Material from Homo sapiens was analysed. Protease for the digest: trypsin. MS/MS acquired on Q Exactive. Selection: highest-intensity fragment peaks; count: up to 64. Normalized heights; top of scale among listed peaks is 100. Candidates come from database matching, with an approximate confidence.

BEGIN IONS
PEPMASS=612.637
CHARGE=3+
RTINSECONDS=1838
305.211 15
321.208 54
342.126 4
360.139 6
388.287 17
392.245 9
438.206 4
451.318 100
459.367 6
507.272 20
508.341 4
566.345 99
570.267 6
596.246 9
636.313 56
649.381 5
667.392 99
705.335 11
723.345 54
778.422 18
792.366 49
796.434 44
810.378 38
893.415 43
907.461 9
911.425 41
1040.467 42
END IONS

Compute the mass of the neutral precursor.
1834.889 Da, from (m/z − 1.00728) × 3.

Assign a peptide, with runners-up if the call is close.
(+304.21)-SDESSTEETDK(+304.21) (99%)

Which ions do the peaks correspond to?
tag ion (305.21); internal-TEE-H2O (342.13); internal-TEE (360.14); b1 (392.25); y1 (451.32); b2 (507.27); y2 (566.35); b3 (636.31); y3-H2O (649.38); y3 (667.39); b4-H2O (705.34); b4 (723.35); y4-H2O (778.42); b5-H2O (792.37); y4 (796.43); b5 (810.38); b6-H2O (893.42); y5-H2O (907.46); b6 (911.43); b7 (1040.47)

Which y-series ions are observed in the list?
y1, y2, y3 and y4.

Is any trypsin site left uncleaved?
Zero.

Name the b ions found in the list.
b1, b2, b3, b4, b5, b6 and b7.

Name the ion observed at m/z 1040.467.
At m/z 1040.467: b7, corresponding to the first 7 residues (SDESSTE), charge 1+.